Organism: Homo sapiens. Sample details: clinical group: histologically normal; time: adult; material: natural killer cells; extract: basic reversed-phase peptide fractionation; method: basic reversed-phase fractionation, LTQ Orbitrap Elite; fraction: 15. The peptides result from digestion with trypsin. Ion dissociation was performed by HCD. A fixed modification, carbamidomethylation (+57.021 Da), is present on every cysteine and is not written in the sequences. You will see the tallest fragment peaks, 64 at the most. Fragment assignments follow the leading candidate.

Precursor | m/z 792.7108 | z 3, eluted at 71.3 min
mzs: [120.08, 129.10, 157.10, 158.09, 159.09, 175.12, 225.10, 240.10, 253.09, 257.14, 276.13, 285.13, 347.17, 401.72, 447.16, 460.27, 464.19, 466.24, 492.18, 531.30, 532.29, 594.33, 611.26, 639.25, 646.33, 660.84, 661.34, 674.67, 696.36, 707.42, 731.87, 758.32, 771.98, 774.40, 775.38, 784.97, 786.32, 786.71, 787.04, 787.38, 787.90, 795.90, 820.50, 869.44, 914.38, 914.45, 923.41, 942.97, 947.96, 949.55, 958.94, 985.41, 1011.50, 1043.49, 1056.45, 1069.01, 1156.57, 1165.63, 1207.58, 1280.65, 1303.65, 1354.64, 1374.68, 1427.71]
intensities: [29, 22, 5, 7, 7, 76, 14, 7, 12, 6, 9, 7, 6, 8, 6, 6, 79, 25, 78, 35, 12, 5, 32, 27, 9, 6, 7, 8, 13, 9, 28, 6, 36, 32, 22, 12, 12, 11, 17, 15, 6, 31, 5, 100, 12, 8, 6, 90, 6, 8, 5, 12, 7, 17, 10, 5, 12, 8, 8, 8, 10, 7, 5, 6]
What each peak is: y1 +R at 175.12, y3 +WV at 460.27, y4 +A at 531.30, y5 +D at 646.33, y6(2+) +R at 401.72, y7(2+) +E at 466.24, y10(2+) +FLE at 660.84, y11(2+) +A at 696.36, y12(2+) +A at 731.87, y13(2+) +Q at 795.90, y14(2+) +F at 869.44, y15(2+) +F at 942.97, y16(2+) +H at 1011.50, y16(3+) at 674.67, y17(2+) +D at 1069.01, b2 +[Gln->pyro-Glu]-QQ at 240.10, b4 +DH at 492.18, b5 +F at 639.25, b6 +F at 786.32, b7 +Q at 914.38, b8 +A at 985.41, b9 +A at 1056.45, b15(2+) at 923.41, b16(2+) +A at 958.94, y1-17 at 158.09, y7-17 at 914.45, y8-17 at 1043.49, y9-17 at 1156.57, y10-17 at 1303.65, y11-17 at 1374.68, a4 at 464.19, a5 at 611.26, parent-18(3+) at 786.71, parent-17(3+) at 787.04, DH-28 internal at 225.10, DH internal at 253.09, HF-28 internal at 257.14, FQ internal at 276.13, HF internal at 285.13, FQA internal at 347.17, immonium F at 120.08, immonium W at 159.09, y10(2+) iso1 at 661.34
Sequences that fit:
- [Gln->pyro-Glu]-QQDHFFQAAFLEERDAWVR	99%
Theoretical neutral mass: 2375.1083 Da
Precursor mass error: +0.9 ppm
Matched intensity: 79%
Protein: Pleckstrin (PLEK, P08567)
Species: Homo sapiens